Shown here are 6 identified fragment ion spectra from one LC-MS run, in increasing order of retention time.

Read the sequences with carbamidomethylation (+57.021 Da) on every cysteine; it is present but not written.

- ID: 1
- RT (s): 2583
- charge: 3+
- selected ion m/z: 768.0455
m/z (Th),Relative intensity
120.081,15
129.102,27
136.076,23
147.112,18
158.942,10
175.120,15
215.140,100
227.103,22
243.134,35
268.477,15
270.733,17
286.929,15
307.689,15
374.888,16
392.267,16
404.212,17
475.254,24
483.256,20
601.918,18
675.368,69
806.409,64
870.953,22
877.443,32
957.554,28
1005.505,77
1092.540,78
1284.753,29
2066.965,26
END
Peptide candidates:
#1 LEPEKQPMNAASGAAMSLAGAEK picked at isotope +1	probable, 90%
Fragment annotation: y1 at 147.112, y4 at 404.212, y5 at 475.254, y7 at 675.368, y8 at 806.409, y9 at 877.443, y11 at 1005.505, y12 at 1092.540, b2 at 243.134, y1-H2O at 129.102, a2 at 215.140, int. EP at 227.103, int. PEKQ at 483.256

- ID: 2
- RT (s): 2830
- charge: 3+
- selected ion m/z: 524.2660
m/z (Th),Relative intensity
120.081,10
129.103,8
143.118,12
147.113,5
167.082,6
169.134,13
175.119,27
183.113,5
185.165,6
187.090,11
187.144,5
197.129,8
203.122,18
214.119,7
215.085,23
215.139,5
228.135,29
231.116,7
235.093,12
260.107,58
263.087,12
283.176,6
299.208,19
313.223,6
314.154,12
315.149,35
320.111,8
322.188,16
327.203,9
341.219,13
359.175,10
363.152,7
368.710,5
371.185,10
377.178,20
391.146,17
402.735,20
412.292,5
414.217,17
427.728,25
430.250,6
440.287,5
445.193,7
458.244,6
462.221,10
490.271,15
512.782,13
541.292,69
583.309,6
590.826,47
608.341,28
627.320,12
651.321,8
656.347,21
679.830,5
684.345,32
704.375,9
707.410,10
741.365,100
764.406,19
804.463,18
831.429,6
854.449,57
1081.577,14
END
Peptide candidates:
#1 AGMMVGGILGGHLSDR	secure, 99%
Fragment annotation: y1 at 175.119, y3 at 377.178, y5 at 627.320, y6 at 684.345, y7 at 741.365, y7++ at 371.185, y8 at 854.449, y8++ at 427.728, y10++ at 512.782, y11 at 1081.577, y11++ at 541.292, y12++ at 590.826, y13++ at 656.347, b3 at 260.107, b4 at 391.146, a4 at 363.152, int. MV-CO at 203.122, int. VGG at 214.119, int. GGI at 228.135, int. MV at 231.116, int. MM-CO at 235.093, int. MM at 263.087, int. GMM at 320.111, int. VGGI at 327.203, int. GGIL at 341.219

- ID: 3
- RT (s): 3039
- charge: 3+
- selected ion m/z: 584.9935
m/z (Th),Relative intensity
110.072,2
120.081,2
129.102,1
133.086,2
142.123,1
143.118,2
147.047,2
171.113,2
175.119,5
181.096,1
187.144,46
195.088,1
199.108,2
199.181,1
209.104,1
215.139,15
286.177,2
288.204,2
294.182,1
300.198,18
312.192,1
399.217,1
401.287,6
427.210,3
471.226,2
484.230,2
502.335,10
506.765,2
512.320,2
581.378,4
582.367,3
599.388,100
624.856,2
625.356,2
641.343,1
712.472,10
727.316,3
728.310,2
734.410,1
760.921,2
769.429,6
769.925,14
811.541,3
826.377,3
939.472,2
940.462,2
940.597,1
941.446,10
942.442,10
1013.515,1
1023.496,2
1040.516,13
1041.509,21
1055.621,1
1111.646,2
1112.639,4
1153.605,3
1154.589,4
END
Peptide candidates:
#1 TLAFAHGN(deam)EVIPTIIR	secure, 99%
Fragment annotation: y1 at 175.119, y2 at 288.204, y3 at 401.287, y4 at 502.335, y5 at 599.388, y5++ at 300.198, y6 at 712.472, y7 at 811.541, y8 at 940.597, y9 at 1055.621, y10 at 1112.639, y11++ at 625.356, y13++ at 734.410, y14++ at 769.925, b2 at 215.139, b3 at 286.177, b6 at 641.343, b9 at 942.442, b10 at 1041.509, b11 at 1154.589, y5-H2O at 581.378, y5-NH3 at 582.367, y14-H2O++ at 760.921, b10-H2O at 1023.496, a2 at 187.144, int. PT-CO at 171.113, int. PT-H2O at 181.096, int. HG at 195.088, int. PT at 199.108, int. AH at 209.104, int. IPT-H2O at 294.182, int. IPT at 312.192, int. AFAH at 427.210, Imm-H at 110.072, Imm-F at 120.081

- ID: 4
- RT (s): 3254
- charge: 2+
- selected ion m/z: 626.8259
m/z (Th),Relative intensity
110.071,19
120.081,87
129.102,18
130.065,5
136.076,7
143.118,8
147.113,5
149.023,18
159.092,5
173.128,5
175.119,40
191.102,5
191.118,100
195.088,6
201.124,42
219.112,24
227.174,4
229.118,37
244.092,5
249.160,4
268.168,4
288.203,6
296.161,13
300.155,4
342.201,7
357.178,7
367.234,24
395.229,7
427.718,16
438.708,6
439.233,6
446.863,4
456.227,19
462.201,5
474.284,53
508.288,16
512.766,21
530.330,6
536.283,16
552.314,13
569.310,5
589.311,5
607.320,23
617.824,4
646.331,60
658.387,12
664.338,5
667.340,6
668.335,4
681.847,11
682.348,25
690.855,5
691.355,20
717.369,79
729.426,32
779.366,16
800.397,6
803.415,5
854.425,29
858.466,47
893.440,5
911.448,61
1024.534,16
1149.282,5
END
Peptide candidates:
#1 DLLGHAGDLWR	secure, 99%
Fragment annotation: y1 at 175.119, y3 at 474.284, y4 at 589.311, y5 at 646.331, y6 at 717.369, y7 at 854.425, y7++ at 427.718, y8 at 911.448, y8++ at 456.227, y9 at 1024.534, y9++ at 512.766, y10++ at 569.310, b2 at 229.118, b3 at 342.201, b5 at 536.283, b6 at 607.320, b7 at 664.338, b8 at 779.366, y8-H2O at 893.440, a2 at 201.124, a5 at 508.288, precursor-H2O++ at 617.824, int. GH at 195.088, int. LL at 227.174, int. AGD at 244.092, int. AGDL at 357.178, Imm-H at 110.071, Imm-W at 159.092

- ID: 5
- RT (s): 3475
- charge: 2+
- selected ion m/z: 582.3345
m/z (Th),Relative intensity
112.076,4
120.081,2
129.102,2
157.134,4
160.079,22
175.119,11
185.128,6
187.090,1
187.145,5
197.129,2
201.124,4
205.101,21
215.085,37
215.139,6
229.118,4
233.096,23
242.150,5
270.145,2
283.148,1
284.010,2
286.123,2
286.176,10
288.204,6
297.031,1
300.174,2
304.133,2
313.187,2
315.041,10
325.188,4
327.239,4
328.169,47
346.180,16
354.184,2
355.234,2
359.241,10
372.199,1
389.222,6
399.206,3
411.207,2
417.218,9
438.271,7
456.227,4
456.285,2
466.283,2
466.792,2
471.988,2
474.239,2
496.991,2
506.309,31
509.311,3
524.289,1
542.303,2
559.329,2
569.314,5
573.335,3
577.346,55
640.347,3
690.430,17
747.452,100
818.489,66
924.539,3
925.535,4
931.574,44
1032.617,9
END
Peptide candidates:
#1 MTLAGLAFAIR	secure, 99%
Fragment annotation: y1 at 175.119, y2 at 288.204, y3 at 359.241, y4 at 506.309, y5 at 577.346, y6 at 690.430, y7 at 747.452, y8 at 818.489, y9 at 931.574, y10 at 1032.617, b2 at 233.096, b3 at 346.180, b4 at 417.218, b5 at 474.239, b2-H2O at 215.085, b3-H2O at 328.169, b4-H2O at 399.206, b5-H2O at 456.227, b6-H2O at 569.314, b7-H2O at 640.347, a2 at 205.101, a4 at 389.222, precursor-H2O++ at 573.335, int. LA-CO at 157.134, int. LA at 185.128, int. TL-CO at 187.145, int. TL-H2O at 197.129, int. TL at 215.139, int. LAG at 242.150, int. TLA at 286.176, int. AGLA at 313.187, int. LAGL at 355.234, Imm-F at 120.081

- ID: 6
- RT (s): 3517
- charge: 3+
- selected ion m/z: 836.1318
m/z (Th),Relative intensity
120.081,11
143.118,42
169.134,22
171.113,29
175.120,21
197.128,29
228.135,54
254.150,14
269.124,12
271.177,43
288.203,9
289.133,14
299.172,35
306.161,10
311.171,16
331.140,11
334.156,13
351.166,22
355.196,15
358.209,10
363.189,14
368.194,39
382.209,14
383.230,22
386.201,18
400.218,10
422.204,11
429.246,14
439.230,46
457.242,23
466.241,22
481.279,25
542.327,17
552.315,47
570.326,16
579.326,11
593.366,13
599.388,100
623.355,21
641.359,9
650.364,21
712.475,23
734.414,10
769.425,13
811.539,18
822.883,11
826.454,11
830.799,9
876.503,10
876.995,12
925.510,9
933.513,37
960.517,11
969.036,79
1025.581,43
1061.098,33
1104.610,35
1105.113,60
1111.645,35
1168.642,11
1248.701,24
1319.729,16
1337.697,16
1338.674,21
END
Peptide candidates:
#1 GLGASALANTLAFAHGNEVIPTIIR	secure, 99%
Fragment annotation: y1 at 175.120, y2 at 288.203, y5 at 599.388, y6 at 712.475, y7 at 811.539, y10 at 1111.645, y11 at 1248.701, y12 at 1319.729, y14++ at 769.425, y16++ at 876.503, y17++ at 933.513, y18++ at 969.036, y19++ at 1025.581, y20++ at 1061.098, y21++ at 1104.610, y23++ at 1168.642, b2 at 171.113, b3 at 228.135, b4 at 299.172, b5 at 386.201, b6 at 457.242, b7 at 570.326, b8 at 641.359, y2-NH3 at 271.177, y18-NH3++ at 960.517, b5-H2O at 368.194, b6-H2O at 439.230, b7-H2O at 552.315, b8-H2O at 623.355, a2 at 143.118, a5 at 358.209, a6 at 429.246, a7 at 542.327, int. LANT at 400.218, Imm-F at 120.081, y21++ 13C at 1105.113

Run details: The sample material stems from Homo sapiens. Tandem mass spectra were obtained by HCD.